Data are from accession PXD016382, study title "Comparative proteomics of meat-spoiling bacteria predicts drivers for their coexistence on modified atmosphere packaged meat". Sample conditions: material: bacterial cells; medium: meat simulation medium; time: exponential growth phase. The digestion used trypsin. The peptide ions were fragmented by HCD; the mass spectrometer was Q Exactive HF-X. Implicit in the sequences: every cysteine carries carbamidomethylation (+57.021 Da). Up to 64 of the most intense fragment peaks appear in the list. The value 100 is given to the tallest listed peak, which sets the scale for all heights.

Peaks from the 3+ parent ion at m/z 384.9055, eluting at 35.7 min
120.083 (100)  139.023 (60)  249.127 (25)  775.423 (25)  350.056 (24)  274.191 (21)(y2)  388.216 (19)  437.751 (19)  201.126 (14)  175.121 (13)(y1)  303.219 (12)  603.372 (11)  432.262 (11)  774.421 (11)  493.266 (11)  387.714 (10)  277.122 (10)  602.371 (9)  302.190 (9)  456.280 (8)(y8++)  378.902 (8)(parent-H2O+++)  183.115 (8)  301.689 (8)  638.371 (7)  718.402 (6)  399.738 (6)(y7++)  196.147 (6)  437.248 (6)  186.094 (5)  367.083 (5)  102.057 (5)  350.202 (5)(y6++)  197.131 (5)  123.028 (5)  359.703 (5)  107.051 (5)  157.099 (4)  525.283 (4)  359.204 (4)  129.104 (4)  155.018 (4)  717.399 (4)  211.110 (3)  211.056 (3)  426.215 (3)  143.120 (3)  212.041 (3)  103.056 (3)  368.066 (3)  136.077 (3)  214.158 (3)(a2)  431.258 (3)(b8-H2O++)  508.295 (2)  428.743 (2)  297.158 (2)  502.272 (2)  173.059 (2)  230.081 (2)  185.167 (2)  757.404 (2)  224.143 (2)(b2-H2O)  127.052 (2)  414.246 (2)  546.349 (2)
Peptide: QILVGRPDVR (strong)
Backbone bonds with an ion: 5 of 9
Source protein: ATP-dependent zinc metalloprotease FtsH (ftsH, A0AAW9K6C1)
Position in protein: 356-365
Protein's organism: Carnobacterium maltaromaticum
Measured neutral mass: 1151.695 Da
Likely co-fragmented peptide: FEVGDGIEKR, 3+, precursor 383.87. Ions: b2 277.12, y2 303.22, y3 432.26, y5 602.37, y6 717.40, y7 774.42